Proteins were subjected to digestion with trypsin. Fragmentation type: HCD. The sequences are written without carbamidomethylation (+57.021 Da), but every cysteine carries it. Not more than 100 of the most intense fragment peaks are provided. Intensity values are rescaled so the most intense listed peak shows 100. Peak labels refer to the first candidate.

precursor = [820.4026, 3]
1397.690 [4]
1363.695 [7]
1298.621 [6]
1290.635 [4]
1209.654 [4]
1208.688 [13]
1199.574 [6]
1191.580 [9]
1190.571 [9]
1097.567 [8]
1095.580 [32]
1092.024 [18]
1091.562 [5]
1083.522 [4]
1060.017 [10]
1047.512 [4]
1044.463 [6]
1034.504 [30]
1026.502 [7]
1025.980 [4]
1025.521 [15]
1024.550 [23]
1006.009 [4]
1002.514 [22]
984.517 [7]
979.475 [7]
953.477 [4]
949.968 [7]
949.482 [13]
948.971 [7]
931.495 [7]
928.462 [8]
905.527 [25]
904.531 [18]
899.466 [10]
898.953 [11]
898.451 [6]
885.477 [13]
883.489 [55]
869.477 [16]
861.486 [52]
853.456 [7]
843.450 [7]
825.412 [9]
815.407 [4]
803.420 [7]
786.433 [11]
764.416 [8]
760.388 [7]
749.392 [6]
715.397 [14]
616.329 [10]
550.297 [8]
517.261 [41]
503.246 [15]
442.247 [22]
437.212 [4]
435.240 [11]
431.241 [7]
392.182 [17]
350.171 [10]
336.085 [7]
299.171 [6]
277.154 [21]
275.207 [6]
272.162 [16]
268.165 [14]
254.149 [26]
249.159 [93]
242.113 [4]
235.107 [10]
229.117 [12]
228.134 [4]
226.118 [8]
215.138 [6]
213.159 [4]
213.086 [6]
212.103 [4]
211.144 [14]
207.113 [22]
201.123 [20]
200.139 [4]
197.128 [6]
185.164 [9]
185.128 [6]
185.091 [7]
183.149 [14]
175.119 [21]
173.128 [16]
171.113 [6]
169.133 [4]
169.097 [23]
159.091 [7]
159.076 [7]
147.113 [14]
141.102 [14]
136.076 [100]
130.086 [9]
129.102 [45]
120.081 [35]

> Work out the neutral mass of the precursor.
Neutral mass: 2458.186 Da; formula: (m/z − 1.00728) × 3.

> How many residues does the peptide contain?
20 amino acid residues.

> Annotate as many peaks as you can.
175.119,y1
437.212,y3
550.297,y4
764.416,y6
861.486,y7
431.241,y7++
1024.550,y8
1095.580,y9
1208.688,y10
928.462,y15++
1034.504,y17++
1092.024,y18++
277.154,b2
392.182,b3
1025.980,y17-NH3++
1060.017,y18-CH4SO++
1083.522,y18-NH3++
249.159,a2
120.081,imm(F)
136.076,imm(Y)

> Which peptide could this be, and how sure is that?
{"YIDPDNEEM(ox)KIAYPTLLFDR": "secure"}

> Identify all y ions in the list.
y1, y3, y4, y6, y7, y8, y9, y10, y15, y17 and y18.